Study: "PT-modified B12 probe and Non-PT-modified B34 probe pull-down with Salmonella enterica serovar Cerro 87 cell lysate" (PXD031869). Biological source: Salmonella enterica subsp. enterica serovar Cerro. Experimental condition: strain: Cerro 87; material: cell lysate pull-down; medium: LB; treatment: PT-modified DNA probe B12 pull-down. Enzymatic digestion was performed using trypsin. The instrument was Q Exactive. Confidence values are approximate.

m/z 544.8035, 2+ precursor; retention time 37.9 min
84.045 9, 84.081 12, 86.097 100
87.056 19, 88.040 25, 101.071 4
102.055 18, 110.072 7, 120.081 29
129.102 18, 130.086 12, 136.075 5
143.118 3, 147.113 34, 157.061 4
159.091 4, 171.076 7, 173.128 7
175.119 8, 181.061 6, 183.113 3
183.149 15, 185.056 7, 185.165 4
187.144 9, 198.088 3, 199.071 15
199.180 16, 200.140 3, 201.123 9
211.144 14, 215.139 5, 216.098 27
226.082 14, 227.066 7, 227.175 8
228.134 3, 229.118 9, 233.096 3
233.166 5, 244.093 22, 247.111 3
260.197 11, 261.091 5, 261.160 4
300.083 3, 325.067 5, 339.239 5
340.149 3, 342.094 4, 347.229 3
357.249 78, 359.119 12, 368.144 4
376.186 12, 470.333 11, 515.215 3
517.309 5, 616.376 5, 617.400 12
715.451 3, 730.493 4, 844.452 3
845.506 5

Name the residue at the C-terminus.
It is lysine (K).

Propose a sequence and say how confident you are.
NEDIFIPLK
How sure: confident

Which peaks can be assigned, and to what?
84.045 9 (imm. E-H2O), 84.081 12 (imm. K-NH3), 86.097 100 (imm. L/I)
87.056 19 (a1+), 88.040 25 (imm. D), 101.071 4 (none)
102.055 18 (imm. E), 110.072 7 (none), 120.081 29 (imm. F)
129.102 18 (y1-H2O+), 130.086 12 (y1-NH3+), 136.075 5 (none)
143.118 3 (none), 147.113 34 (y1+), 157.061 4 (none)
159.091 4 (none), 171.076 7 (none), 173.128 7 (none)
175.119 8 (none), 181.061 6 (none), 183.113 3 (none)
183.149 15 (IP-CO internal), 185.056 7 (none), 185.165 4 (none)
187.144 9 (none), 198.088 3 (none), 199.071 15 (none)
199.180 16 (none), 200.140 3 (none), 201.123 9 (DI-CO internal)
211.144 14 (IP internal), 215.139 5 (none), 216.098 27 (a2+)
226.082 14 (b2-H2O+), 227.066 7 (b2-NH3+), 227.175 8 (none)
228.134 3 (none), 229.118 9 (DI internal), 233.096 3 (none)
233.166 5 (IF-CO internal), 244.093 22 (b2+), 247.111 3 (none)
260.197 11 (y2+), 261.091 5 (none), 261.160 4 (IF internal)
300.083 3 (none), 325.067 5 (none), 339.239 5 (y3-H2O+)
340.149 3 (none), 342.094 4 (b3-NH3+), 347.229 3 (none)
357.249 78 (y3+), 359.119 12 (b3+), 368.144 4 (none)
376.186 12 (DIF internal), 470.333 11 (y4+), 515.215 3 (none)
517.309 5 (none), 616.376 5 (none), 617.400 12 (y5+)
715.451 3 (none), 730.493 4 (none), 844.452 3 (none)
845.506 5 (y7+)

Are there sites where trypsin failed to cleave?
No, none.